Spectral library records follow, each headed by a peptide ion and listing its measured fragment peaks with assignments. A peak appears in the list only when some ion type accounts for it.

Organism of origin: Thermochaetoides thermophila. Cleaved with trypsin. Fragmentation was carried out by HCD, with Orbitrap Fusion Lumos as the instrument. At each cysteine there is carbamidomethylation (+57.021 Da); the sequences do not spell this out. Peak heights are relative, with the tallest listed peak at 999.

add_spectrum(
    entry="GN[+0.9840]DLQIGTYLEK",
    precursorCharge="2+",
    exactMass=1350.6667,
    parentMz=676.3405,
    msms=[(201.123, 57, "int. DL-CO"), (203.066, 26, "int. N[+0.9840]D-CO"), (214.155, 31, "int. LQ-CO"), (215.139, 12, "int. LE-CO"), (225.123, 31, "int. LE-H2O"), (229.118, 25, "int. DL"), (231.061, 70, "int. N[+0.9840]D"), (242.150, 145, "int. LQ"), (243.134, 17, "int. LE"), (258.145, 91, "y2-H2O+"), (260.087, 12, "a3+"), (265.117, 12, "int. TY"), (270.072, 56, "b3-H2O+"), (276.155, 126, "y2+"), (277.155, 25, "int. YL"), (288.082, 393, "b3+"), (299.171, 15, "int. QIG"), (304.129, 57, "int. GTY-H2O"), (322.140, 59, "int. GTY"), (344.145, 26, "int. N[+0.9840]DL"), (357.177, 27, "int. DLQ"), (373.172, 393, "a4+"), (383.156, 54, "b4-H2O+"), (389.239, 121, "y3+"), (401.166, 182, "b4+"), (406.197, 19, "int. YLE"), (435.224, 75, "int. IGTY"), (467.255, 49, "y8-H2O++"), (472.203, 24, "int. N[+0.9840]DLQ"), (501.232, 23, "a5+"), (511.214, 61, "b5-H2O+"), (512.198, 120, "b5-NH3+"), (529.225, 117, "b5+"), (532.803, 16, "y9++"), (552.302, 125, "y4+"), (614.315, 39, "a6+"), (624.298, 22, "b6-H2O+"), (625.283, 27, "b6-NH3+"), (642.309, 63, "b6+"), (653.350, 88, "y5+"), (667.336, 19, "prec-H2O++"), (692.361, 43, "y6-H2O+"), (710.371, 999, "y6+"), (782.365, 13, "b8-H2O+"), (805.441, 35, "y7-H2O+"), (823.455, 865, "y7+"), (933.502, 88, "y8-H2O+"), (934.487, 365, "y8-NH3+"), (951.513, 386, "y8+"), (1047.574, 12, "y9-NH3+"), (1064.596, 205, "y9+"), (1162.596, 16, "y10-NH3+"), (1179.622, 55, "y10+")]
)
Certainty: almost certain

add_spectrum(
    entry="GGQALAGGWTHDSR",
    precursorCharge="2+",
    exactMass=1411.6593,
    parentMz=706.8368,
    msms=[(185.128, 67, "int. AL"), (186.087, 78, "int. GQ"), (200.103, 30, "int. QA"), (215.113, 48, "a3+"), (243.108, 506, "b3+"), (257.123, 35, "int. GQA"), (262.150, 589, "y2+"), (286.151, 51, "a4+"), (313.187, 30, "int. QAL"), (314.145, 430, "b4+"), (377.177, 64, "y3+"), (399.234, 63, "a5+"), (410.203, 65, "b5-NH3+"), (427.230, 99, "b5+"), (458.206, 61, "y8++"), (470.272, 61, "a6+"), (481.241, 42, "b6-NH3+"), (493.724, 84, "y9++"), (498.268, 73, "b6+"), (514.235, 146, "y4+"), (550.266, 80, "y10++"), (585.785, 51, "y11++"), (586.289, 55, "y11++ isotope"), (615.283, 133, "y5+"), (641.305, 37, "y12-NH3++"), (801.369, 46, "y6+"), (858.385, 172, "y7+"), (898.384, 41, "y8-NH3+"), (915.405, 822, "y8+"), (969.425, 36, "y9-NH3+"), (986.442, 999, "y9+"), (1099.527, 319, "y10+"), (1151.519, 80, "b12+"), (1170.564, 173, "y11+")]
)
Certainty: almost certain

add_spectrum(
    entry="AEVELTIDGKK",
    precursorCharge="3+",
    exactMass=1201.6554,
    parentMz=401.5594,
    msms=[(186.124, 335, "int. GK"), (187.144, 249, "int. LT-CO"), (197.128, 148, "int. LT-H2O"), (201.087, 860, "b2+"), (201.123, 999, "int. EV-CO"), (211.108, 139, "int. EV-H2O"), (215.139, 404, "int. LT"), (224.131, 16, "y4++"), (225.123, 63, "int. EL-H2O"), (229.118, 866, "int. EV"), (243.134, 76, "int. EL"), (257.197, 40, "y2-H2O+"), (272.161, 27, "a3+"), (275.208, 105, "y2+"), (280.674, 31, "y5++"), (282.145, 22, "b3-H2O+"), (286.140, 22, "int. IDG"), (300.155, 164, "b3+"), (301.151, 199, "int. DGK"), (312.156, 39, "int. TID-H2O"), (314.219, 38, "y3-H2O+"), (322.192, 22, "y6-H2O++"), (326.171, 149, "int. ELT-H2O"), (330.166, 74, "int. TID"), (331.198, 68, "y6++"), (332.229, 688, "y3+"), (340.150, 89, "int. EVE-H2O"), (342.202, 79, "int. VEL"), (344.181, 52, "int. ELT"), (358.161, 54, "int. EVE"), (378.734, 17, "y7-H2O++"), (387.188, 43, "int. TIDG"), (387.740, 45, "y7++"), (411.188, 26, "b4-H2O+"), (414.235, 46, "int. IDGK"), (429.198, 153, "b4+"), (429.246, 87, "y4-H2O+"), (430.230, 35, "y4-NH3+"), (443.254, 242, "y8-H2O++"), (447.256, 924, "y4+"), (452.260, 40, "y8++"), (501.795, 32, "y9++"), (514.287, 25, "a5+"), (542.280, 21, "b5+"), (542.329, 52, "y5-H2O+"), (557.311, 26, "y10-H2O++"), (557.813, 28, "y10-H2O++ isotope"), (560.340, 541, "y5+"), (625.319, 21, "b6-H2O+"), (643.376, 63, "y6-H2O+"), (661.387, 867, "y6+"), (756.460, 101, "y7-H2O+"), (774.471, 785, "y7+"), (885.503, 147, "y8-H2O+"), (903.513, 417, "y8+")]
)
Certainty: almost certain

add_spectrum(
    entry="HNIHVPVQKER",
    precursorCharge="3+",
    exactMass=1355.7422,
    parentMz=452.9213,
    msms=[(197.127, 70, "int. VP"), (251.629, 355, "b4++"), (252.108, 155, "b2+"), (301.164, 94, "b5++"), (347.182, 96, "b3-H2O+"), (365.193, 226, "b3+"), (378.722, 569, "y6++"), (432.256, 165, "y3+"), (474.257, 127, "a4+"), (502.252, 522, "b4+"), (543.289, 98, "y4-NH3+"), (560.315, 368, "y4+"), (573.324, 70, "a5+"), (601.320, 188, "b5+"), (659.382, 259, "y5+"), (756.436, 999, "y6+")]
)
Certainty: almost certain

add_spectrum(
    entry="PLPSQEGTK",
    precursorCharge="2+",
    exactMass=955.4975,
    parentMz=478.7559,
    msms=[(183.149, 561, "a2+"), (185.092, 11, "int. PS"), (211.144, 162, "b2+"), (295.140, 16, "int. PSQ-H2O"), (305.182, 40, "y3+"), (313.151, 20, "int. PSQ"), (373.688, 218, "y7++"), (416.214, 12, "y4-H2O+"), (430.230, 17, "y8++"), (434.225, 39, "y4+"), (442.194, 48, "int. PSQE"), (499.215, 10, "int. PSQEG"), (544.273, 12, "y5-H2O+"), (545.257, 23, "y5-NH3+"), (562.283, 36, "y5+"), (600.263, 18, "int. PSQEGT"), (631.305, 16, "y6-H2O+"), (649.315, 123, "y6+"), (728.357, 76, "y7-H2O+"), (746.368, 999, "y7+"), (859.452, 55, "y8+")]
)
Certainty: almost certain